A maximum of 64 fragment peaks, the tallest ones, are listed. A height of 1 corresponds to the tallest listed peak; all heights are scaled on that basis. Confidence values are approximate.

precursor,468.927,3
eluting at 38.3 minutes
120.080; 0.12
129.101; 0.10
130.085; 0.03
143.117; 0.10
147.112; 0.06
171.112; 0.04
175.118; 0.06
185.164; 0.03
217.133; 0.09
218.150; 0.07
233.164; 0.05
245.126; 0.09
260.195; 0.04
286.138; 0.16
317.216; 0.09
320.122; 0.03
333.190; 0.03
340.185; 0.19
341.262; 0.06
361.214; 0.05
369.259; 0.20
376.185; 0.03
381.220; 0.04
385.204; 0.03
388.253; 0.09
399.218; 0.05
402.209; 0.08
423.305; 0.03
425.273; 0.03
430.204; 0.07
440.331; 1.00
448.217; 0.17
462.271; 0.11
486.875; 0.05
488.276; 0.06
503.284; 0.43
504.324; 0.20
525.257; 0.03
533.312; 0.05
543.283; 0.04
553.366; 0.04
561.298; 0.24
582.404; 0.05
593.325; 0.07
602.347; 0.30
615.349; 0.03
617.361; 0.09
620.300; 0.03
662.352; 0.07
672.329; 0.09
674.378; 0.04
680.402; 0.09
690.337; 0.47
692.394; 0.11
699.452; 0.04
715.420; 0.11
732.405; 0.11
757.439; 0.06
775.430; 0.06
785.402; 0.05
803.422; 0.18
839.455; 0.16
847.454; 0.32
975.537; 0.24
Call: KGFDLELVDAVAK
Confidence in the match: firm, 99%
Mods: none | Share of listed intensity explained: 42% | From protein: Imidazole glycerol phosphate synthase hisHF (PPAR00522_LOCUS16268, A0A7S0V8H8) | Residues: 507-519 | Neutral mass: 1403.759 Da | Order taken from the database: K1-F3
Interpreted peaks:
- 147.112: y(1)
- 218.150: y(2)
- 317.216: y(3)
- 388.253: y(4)
- 503.284: y(5)
- 602.347: y(6)
- 715.420: y(7)
- 333.190: b(3)
- 448.217: b(4)
- 561.298: b(5)
- 690.337: b(6)
- 803.422: b(7)
- 129.101: y(1)-18
- 130.085: y(1)-17
- 430.204: b(4)-18
- 543.283: b(5)-18
- 672.329: b(6)-18
- 785.402: b(7)-18
- 775.430: a(7)
- 286.138: int(VDA)
- 320.122: int(GFD)
- 376.185: int(FDL)
- 385.204: int(VDAV)
- 120.080: imm(F)

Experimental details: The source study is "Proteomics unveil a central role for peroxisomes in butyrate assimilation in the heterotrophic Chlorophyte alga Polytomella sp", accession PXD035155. The sample originates from Polytomella sp. SAG 198.80. Sample conditions: strain: SAG 198.80; material: cells; medium: HAP medium with acetate (1 gC/L); time: exponential growth phase. Enzymatic digestion was performed using trypsin. What were the spectra measured on? Q Exactive HF.